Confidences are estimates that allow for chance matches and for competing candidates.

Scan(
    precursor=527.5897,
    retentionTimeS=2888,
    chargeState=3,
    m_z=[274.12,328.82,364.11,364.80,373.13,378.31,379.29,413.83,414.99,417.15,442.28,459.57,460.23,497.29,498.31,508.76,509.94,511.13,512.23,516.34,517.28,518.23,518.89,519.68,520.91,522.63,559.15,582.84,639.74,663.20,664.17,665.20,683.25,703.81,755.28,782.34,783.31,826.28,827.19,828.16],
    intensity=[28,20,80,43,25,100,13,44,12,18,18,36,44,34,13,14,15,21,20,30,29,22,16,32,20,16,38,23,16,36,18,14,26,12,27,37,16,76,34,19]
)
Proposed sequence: RIEC(+57.02)PVYDMIER
Reliability: 99%
Modifications: carbamidomethylation on C4
Elemental formula: C67H109N19O21S2
Monoisotopic mass: 1579.7487 Da
Mass error: -0.9 ppm
Bonds covered: 6 of 11
Observed mass: 1579.747 Da
Order not fixed by the main ion series: R1-C4, D8-M9, E11-R12
Assigned peaks:
ion	m/z
b6++	378.31
y6	826.28
b7++	460.23
y6++	413.83
b4	559.15
y5	663.20
y6 13C	827.19
b6	755.28
b9++ or y9-H2O++	582.84
b5++	328.82
y3	417.15
y5 13C	664.17
b10++	639.74
b11++ or y11-H2O++	703.81

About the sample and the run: Proteins were subjected to digestion with trypsin. How were the ions fragmented? By CID. Fragments were measured at unit resolution, so match them within 0.5 m/z.